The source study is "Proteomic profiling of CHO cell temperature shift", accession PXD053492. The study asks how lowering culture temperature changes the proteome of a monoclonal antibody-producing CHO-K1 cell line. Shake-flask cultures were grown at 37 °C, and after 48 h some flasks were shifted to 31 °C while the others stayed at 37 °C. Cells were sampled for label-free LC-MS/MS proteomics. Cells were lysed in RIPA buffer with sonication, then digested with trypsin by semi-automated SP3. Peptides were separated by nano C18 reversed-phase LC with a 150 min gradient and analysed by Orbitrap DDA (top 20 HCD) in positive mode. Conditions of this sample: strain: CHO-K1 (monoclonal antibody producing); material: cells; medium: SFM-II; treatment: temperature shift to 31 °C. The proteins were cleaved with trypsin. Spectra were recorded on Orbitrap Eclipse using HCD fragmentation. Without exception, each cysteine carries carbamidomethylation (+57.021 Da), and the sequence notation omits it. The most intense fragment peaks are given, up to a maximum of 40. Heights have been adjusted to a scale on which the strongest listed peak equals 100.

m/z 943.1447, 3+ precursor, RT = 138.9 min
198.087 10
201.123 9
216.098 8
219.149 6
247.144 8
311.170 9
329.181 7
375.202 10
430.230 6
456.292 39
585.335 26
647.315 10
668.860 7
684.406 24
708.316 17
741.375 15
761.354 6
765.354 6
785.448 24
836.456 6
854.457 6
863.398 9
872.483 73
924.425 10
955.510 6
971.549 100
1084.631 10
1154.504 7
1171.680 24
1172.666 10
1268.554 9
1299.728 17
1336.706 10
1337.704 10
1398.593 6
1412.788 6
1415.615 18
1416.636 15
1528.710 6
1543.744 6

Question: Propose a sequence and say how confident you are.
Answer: VFQSNANYTENFIQSIVSTVEPALR, 0.99

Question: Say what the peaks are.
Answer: {"456.292": "y4", "585.335": "y5", "684.406": "y6", "785.448": "y7", "872.483": "y8", "971.549": "y9", "1084.631": "y10", "1171.680": "y11", "1299.728": "y12", "1412.788": "y13", "247.144": "b2", "375.202": "b3", "647.315": "b6", "761.354": "b7", "924.425": "b8", "1154.504": "b10", "1268.554": "b11", "1415.615": "b12", "1528.710": "b13", "854.457": "y8-H2O", "1398.593": "b12-NH3", "219.149": "a2", "198.087": "QS-H2O internal", "201.123": "SI internal", "216.098": "QS internal", "311.170": "IQS-H2O internal", "329.181": "IQS internal"}